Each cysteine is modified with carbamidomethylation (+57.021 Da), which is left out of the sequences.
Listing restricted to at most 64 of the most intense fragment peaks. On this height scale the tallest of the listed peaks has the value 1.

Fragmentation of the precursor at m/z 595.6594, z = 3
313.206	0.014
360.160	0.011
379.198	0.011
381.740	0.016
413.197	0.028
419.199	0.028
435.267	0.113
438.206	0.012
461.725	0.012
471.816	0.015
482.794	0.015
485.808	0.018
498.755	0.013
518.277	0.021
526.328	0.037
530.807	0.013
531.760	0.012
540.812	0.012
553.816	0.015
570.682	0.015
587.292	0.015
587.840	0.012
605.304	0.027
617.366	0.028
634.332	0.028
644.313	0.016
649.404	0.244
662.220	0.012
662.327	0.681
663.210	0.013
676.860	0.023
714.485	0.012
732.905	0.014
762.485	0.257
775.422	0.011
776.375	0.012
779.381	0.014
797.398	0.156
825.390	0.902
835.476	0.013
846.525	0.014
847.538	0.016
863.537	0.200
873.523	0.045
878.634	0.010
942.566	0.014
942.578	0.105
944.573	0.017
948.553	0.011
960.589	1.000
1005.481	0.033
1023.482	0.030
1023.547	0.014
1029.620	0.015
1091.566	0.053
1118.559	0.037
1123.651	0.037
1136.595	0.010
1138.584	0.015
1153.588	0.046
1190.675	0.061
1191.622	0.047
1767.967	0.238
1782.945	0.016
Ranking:
  RFDVSGYPTLK(+86.04)IFR (0.90)
Modified residues: hydroxyisobutyrylation on K11 | Theoretical neutral mass: 1783.9621 Da | Backbone bonds with an ion: 9 of 13 | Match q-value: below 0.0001 | Species: Mus musculus | Order not fixed by the main ion series: R1-D3, I12-R14
Fragment matches:
435.267: y3+
649.404: y4+
762.485: y5+
381.740: y5++
863.537: y6+
960.589: y7+
1123.651: y8+
419.199: b3+
518.277: b4+
605.304: b5+
662.327: b6+
825.390: b7+
413.197: b7++
461.725: b8++
1023.482: b9+
942.578: y7-H2O+
553.816: y8-NH3++
587.292: b5-H2O+
644.313: b6-H2O+
1005.481: b9-H2O+
1118.559: b10-H2O+
634.332: a6+
797.398: a7+

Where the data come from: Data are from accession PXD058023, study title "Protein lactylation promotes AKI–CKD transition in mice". Taxon: Mus musculus. Recorded for this sample: material: kidney. Digestion enzyme: trypsin. The spectra were recorded on timsTOF Pro. Multiply charged fragments may be listed at their singly charged m/z, since the data were charge-deconvoluted.